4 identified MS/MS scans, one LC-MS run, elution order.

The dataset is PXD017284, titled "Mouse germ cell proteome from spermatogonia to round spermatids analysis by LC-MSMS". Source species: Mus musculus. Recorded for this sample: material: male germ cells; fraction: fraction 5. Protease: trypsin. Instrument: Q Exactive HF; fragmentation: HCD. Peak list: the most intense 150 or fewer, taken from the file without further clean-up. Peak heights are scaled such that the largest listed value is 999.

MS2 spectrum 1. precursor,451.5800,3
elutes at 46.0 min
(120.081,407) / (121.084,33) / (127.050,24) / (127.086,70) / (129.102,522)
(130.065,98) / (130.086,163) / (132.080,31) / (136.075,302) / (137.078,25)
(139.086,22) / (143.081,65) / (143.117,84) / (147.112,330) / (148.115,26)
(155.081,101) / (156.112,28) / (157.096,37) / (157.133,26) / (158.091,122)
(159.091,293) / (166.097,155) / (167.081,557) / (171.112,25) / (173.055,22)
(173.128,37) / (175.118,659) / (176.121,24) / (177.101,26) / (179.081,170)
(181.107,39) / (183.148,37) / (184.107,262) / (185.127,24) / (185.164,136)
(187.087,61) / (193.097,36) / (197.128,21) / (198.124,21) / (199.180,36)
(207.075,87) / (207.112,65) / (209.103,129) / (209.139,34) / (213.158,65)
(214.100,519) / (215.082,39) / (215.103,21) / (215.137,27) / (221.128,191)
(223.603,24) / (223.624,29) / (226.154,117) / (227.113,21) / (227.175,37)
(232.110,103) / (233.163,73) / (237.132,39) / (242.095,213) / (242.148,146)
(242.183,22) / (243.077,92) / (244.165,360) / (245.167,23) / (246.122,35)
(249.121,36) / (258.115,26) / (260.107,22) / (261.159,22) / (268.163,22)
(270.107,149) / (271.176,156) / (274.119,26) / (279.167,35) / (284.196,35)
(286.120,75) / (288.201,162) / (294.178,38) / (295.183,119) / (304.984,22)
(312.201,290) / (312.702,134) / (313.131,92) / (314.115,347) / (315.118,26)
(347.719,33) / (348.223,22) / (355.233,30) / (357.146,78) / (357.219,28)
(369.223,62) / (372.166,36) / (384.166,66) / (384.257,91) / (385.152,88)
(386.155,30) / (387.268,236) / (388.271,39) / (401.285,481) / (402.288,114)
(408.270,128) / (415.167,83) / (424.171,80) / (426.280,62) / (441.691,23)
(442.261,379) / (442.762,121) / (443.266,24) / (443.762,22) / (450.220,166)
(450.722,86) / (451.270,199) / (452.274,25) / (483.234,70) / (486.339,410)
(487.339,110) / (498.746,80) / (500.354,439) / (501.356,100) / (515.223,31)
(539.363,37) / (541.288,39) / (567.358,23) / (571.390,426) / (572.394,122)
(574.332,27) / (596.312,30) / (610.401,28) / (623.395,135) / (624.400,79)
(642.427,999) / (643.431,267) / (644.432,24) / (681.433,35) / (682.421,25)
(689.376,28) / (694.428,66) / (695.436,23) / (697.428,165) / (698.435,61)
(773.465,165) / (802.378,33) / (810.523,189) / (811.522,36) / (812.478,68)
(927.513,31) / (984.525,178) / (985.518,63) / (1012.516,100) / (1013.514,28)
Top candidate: PGDSWLSRPIPK
Confidence in the match: fairly high
Could also be: none
Modified residues: none
Chemical formula: C62H97N17O17
Peak identities: 129.10 (y1-H2O); 244.17 (y2); 147.11 (y1); 159.09 (imm. W); 810.52 (y7); 697.43 (y6); 130.09 (y1-NH3); 270.11 (b3); 226.15 (y2-H2O); 155.08 (b2); 498.75 (b9²⁺); 127.09 (a2); 698.44 (y6 M+1); 811.52 (y7 M+1); 610.40 (y5); 148.12 (y1 M+1); 245.17 (y2 M+1)

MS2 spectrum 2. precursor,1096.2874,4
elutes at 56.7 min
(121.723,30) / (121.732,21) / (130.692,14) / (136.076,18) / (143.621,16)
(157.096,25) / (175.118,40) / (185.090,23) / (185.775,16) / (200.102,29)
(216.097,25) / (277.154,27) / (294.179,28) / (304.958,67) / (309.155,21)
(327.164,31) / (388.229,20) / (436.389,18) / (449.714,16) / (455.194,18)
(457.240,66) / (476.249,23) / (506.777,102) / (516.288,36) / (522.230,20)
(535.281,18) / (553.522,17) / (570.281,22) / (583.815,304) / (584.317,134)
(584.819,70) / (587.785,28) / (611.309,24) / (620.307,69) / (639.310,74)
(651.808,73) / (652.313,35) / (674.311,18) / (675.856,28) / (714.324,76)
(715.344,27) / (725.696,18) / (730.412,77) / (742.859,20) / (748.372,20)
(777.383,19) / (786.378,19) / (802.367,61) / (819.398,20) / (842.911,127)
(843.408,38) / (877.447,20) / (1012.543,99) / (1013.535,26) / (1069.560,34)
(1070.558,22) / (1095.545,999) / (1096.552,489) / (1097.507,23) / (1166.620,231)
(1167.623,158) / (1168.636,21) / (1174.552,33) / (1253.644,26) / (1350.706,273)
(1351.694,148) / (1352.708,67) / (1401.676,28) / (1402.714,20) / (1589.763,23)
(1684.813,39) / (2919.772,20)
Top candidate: RFEHGSPSYIQVTSPMSQQVQTQSPTQPSPGPGQTLQNVR picked at isotope +2
Confidence in the match: fairly high
Could also be: none
Modified residues: none
Chemical formula: C187H295N57O63S
Peak identities: 583.82 (y11²⁺); 1350.71 (y13); 1166.62 (y11); 1167.62 (y11 M+1); 584.32 (y11²⁺ M+1); 506.78 (y9²⁺); 1012.54 (y9); 730.41 (y6); 714.32 (b6); 651.81 (b11²⁺); 584.82 (y11²⁺ M+2); 457.24 (internal-QVQT); 175.12 (y1); 1684.81 (b31²⁺); 516.29 (y4); 652.31 (b11²⁺ M+1); 1069.56 (y10); 1174.55 (b10); 327.16 (internal-PTQ); 675.86 (y13²⁺); 1401.68 (b12); 587.79 (b10²⁺); 277.15 (internal-YI); 1253.64 (y12); 157.10 (internal-SP-CO); 216.10 (internal-SQ); 1589.76 (b14); 185.09 (internal-SP); 570.28 (b4); 1070.56 (y10 M+1); 1168.64 (y11 M+2); 309.16 (internal-PGPG); 522.23 (b9-H2O²⁺); 388.23 (y3); 742.86 (b13-H2O²⁺); 786.38 (b14-H2O²⁺); 136.08 (imm. Y); 535.28 (y10²⁺); 449.71 (b8²⁺)

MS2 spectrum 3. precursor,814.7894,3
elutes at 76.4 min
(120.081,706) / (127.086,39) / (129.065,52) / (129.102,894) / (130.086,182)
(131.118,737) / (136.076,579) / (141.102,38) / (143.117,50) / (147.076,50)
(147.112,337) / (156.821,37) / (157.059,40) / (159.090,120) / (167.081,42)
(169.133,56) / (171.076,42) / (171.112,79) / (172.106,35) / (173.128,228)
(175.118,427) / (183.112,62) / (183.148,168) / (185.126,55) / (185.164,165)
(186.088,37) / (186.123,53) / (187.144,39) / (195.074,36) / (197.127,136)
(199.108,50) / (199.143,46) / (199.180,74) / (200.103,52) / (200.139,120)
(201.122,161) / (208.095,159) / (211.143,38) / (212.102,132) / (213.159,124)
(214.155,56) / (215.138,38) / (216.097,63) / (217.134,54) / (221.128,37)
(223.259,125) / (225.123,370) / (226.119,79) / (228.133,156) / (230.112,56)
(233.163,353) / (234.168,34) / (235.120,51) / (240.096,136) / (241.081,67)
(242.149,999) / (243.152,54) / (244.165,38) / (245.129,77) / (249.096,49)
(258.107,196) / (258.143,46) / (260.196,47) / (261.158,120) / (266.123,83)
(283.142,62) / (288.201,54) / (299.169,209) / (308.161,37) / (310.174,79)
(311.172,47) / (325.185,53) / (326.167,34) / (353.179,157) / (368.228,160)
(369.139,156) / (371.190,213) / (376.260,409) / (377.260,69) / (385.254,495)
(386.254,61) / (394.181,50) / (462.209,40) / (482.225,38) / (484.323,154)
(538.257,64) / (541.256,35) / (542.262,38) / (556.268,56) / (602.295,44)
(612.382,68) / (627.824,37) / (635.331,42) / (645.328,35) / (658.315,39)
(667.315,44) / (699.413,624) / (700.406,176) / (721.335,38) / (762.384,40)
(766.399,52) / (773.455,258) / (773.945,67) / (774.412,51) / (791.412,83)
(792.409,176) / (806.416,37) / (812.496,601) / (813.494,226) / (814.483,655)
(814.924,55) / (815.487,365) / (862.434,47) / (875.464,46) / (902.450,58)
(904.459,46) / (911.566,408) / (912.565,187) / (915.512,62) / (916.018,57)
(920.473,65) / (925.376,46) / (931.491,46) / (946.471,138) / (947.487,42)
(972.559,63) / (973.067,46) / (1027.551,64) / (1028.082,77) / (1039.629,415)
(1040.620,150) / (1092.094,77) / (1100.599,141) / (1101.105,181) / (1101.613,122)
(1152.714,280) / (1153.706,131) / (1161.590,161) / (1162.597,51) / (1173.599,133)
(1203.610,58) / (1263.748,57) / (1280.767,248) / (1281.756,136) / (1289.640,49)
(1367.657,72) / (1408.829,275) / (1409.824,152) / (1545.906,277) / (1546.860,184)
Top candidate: LQEQLNAVHQQLQVLSQVPLR picked at isotope +1
Confidence in the match: high
Could also be: none
Modified residues: none
Chemical formula: C107H181N33O32
Peak identities: 242.15 (b2); 699.41 (y6); 812.50 (y7); 385.25 (y3); 175.12 (y1); 1039.63 (y9); 911.57 (y8); 225.12 (b2-NH3); 1152.71 (y10); 1545.91 (y13); 1408.83 (y12); 773.46 (y13²⁺); 1280.77 (y11); 173.13 (internal-LS-CO); 813.49 (y7 M+1); 371.19 (b3); 299.17 (internal-LNA); 258.11 (internal-QE); 912.57 (y8 M+1); 1101.11 (y19²⁺ M+1); 183.15 (internal-PL-CO); 185.16 (internal-VL-CO); 201.12 (internal-LS); 1161.59 (b10); 368.23 (y3-NH3); 353.18 (b3-H2O); 228.13 (internal-LN); 484.32 (y4); 1409.82 (y12 M+1); 1100.60 (y19²⁺); 240.10 (internal-QE-H2O); 197.13 (internal-VP); 213.16 (internal-VL); 1101.61 (y19²⁺ M+2); 200.14 (internal-LN-CO); 266.12 (internal-HQ); 171.11 (internal-AV); 1092.09 (y19-NH3²⁺); 612.38 (y5); 216.10 (internal-SQ); 183.11 (internal-LS-H2O); 915.51 (b16²⁺); 386.25 (y3 M+1); 916.02 (b16²⁺ M+1); 1263.75 (y11-NH3); 214.16 (a2); 230.11 (internal-QE-CO); 169.13 (internal-VP-CO); 243.15 (b2 M+1); 288.20 (y2); 325.19 (internal-QVP); 1162.60 (b10 M+1); 394.18 (internal-HQQ); 143.12 (internal-AV-CO); 1289.64 (b11); 482.23 (b4-NH3); 211.14 (internal-PL); 186.09 (internal-NA); 806.42 (b14-H2O²⁺); 645.33 (b11²⁺)

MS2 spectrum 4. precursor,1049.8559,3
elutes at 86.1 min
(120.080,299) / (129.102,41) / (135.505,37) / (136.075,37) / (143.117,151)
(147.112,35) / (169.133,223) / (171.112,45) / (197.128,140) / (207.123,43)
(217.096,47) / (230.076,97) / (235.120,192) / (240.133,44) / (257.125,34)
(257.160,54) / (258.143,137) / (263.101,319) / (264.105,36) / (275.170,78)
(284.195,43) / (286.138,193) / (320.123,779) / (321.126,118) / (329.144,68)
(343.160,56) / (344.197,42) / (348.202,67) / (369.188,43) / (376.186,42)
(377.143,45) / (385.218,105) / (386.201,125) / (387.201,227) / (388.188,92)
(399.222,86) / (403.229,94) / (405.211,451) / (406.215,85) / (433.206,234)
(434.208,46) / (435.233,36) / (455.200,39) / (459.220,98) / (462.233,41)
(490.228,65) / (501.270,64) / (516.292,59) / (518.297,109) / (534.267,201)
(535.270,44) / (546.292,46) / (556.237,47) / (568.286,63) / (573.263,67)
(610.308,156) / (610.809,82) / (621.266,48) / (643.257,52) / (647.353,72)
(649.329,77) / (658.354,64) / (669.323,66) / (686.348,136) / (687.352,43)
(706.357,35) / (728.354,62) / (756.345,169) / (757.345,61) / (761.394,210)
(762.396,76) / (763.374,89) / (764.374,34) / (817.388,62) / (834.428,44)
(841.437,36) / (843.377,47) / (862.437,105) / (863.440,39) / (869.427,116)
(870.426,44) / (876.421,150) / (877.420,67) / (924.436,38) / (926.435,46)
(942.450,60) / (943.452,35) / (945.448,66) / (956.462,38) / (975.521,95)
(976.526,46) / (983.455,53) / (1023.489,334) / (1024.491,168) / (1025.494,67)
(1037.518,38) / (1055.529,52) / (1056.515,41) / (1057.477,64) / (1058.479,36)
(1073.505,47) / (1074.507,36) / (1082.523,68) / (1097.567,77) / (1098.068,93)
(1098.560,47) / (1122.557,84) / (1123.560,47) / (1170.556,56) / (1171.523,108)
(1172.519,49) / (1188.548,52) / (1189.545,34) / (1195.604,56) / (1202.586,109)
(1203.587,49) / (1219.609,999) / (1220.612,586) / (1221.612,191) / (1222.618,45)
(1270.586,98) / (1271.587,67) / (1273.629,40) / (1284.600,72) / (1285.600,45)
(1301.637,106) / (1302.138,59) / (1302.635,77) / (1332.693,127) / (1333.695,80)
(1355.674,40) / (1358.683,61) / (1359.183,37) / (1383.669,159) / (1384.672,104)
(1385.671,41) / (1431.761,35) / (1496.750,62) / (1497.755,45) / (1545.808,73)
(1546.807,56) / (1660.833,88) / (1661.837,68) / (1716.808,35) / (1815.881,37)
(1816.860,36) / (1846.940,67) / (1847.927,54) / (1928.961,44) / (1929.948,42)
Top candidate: FDGILGMGYPHISVN(deam)NVLPVFDNLMQQK
Confidence in the match: fairly high
Could also be: FDGILGMGYPHISVNN(deam)VLPVFDNLMQQK - very low
The fragments leave the site open.
Modified residues: deamidation on N15
Chemical formula: C143H219N35O41S2
Peak identities, taking the likeliest candidate: 1219.61 (y10); 320.12 (b3); 1220.61 (y10 M+1); 405.21 (a4); 1023.49 (y8); 263.10 (b2); 120.08 (imm. F); 433.21 (b4); 169.13 (internal-PV-CO); 761.39 (y6); 534.27 (y4); 286.14 (internal-DGI); 235.12 (internal-PH); 1221.61 (y10 M+2); 1024.49 (y8 M+1); 610.31 (y10²⁺); 143.12 (internal-GI-CO); 876.42 (y7); 197.13 (internal-PV); 258.14 (y2-NH3); 686.35 (internal-PVFDNL); 1332.69 (y11); 386.20 (y3-NH3); 321.13 (b3 M+1); 518.30 (a5); 1202.59 (y10-NH3); 1301.64 (b12); 385.22 (y3-H2O); 459.22 (internal-PVFD); 230.08 (internal-N(deam)N); 403.23 (y3); 1098.07 (y19²⁺ M+1); 1660.83 (y14); 399.22 (internal-DGIL); 406.22 (a4 M+1); 1122.56 (y9); 610.81 (y10²⁺ M+1); 1333.70 (y11 M+1); 275.17 (y2); 1302.64 (b12 M+1); 649.33 (internal-PHISVN(deam)); 1097.57 (y19²⁺); 762.40 (y6 M+1); 1545.81 (y13); 647.35 (y5); 329.14 (internal-VN(deam)N); 1661.84 (y14 M+1); 348.20 (internal-PHI); 573.26 (internal-PVFDN); 877.42 (y7 M+1); 1025.49 (y8 M+2); 1846.94 (y16); 490.23 (internal-FDNL); 343.16 (internal-DNL); 1546.81 (y13 M+1); 257.16 (y2-H2O); 1188.55 (b11); 1203.59 (y10-NH3 M+1); 1123.56 (y9 M+1); 434.21 (b4 M+1); 546.29 (b5); 171.11 (internal-GI); 1222.62 (y10 M+3); 377.14 (internal-FDN); 1928.96 (b18); 535.27 (y4 M+1); 284.20 (internal-GIL); 687.35 (internal-PVFDNL M+1); 207.12 (internal-PH-CO); 344.20 (internal-PVF); 129.10 (y1-H2O); 1273.63 (a12); 455.20 (internal-GYPH); 956.46 (b18-NH3²⁺); 1815.88 (b17); 136.08 (imm. Y); 264.11 (b2 M+1); 435.23 (internal-PHIS); 1716.81 (b16); 1431.76 (y12); 147.11 (y1); 1189.55 (b11 M+1); 257.13 (internal-QQ)